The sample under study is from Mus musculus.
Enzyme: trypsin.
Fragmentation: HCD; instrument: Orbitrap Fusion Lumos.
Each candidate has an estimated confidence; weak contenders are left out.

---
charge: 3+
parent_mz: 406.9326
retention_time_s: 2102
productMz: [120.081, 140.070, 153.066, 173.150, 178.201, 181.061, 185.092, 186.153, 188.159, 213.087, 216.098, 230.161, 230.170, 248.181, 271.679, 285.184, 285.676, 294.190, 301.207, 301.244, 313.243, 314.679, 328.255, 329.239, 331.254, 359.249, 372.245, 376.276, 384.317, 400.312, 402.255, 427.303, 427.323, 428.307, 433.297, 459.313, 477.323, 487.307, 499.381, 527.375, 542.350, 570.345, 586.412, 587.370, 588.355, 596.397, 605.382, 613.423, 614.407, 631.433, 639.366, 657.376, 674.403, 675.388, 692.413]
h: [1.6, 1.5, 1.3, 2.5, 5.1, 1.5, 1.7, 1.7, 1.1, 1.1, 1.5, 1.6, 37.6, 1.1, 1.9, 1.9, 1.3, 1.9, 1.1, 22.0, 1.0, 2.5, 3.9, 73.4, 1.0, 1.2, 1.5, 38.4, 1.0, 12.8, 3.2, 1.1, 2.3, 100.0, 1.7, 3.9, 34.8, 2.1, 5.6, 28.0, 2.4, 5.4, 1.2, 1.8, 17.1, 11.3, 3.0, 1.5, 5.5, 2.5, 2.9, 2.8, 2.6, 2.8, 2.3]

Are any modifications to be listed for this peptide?
Yes, list a TMT 6/10/11-plex tag on the N-terminus and a TMT 6/10/11-plex tag on K7.

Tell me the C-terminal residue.
Lysine, i.e. K.

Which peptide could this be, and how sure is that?
[+229.1629]-VVVSQTK[+229.1629]
Probability correct: 0.99

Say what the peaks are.
m/z 216.098: int SQ
m/z 230.161: y2-H2O^2+
m/z 230.170: tag ion
m/z 294.190: y3-H2O^2+
m/z 301.244: a1
m/z 329.239: b1
m/z 359.249: y1-NH3
m/z 376.276: y1
m/z 400.312: a2
m/z 428.307: b2
m/z 459.313: y2-H2O
m/z 477.323: y2
m/z 499.381: a3
m/z 527.375: b3
m/z 586.412: a4
m/z 587.370: y3-H2O
m/z 588.355: y3-NH3
m/z 596.397: b4-H2O
m/z 605.382: y3
m/z 614.407: b4
m/z 674.403: y4-H2O
m/z 675.388: y4-NH3
m/z 692.413: y4

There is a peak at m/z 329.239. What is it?
m/z 329.239 is b1: the first residue (V), charge 1+.

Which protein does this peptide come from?
Nucleolin (Ncl, P09405), residues 64 to 70.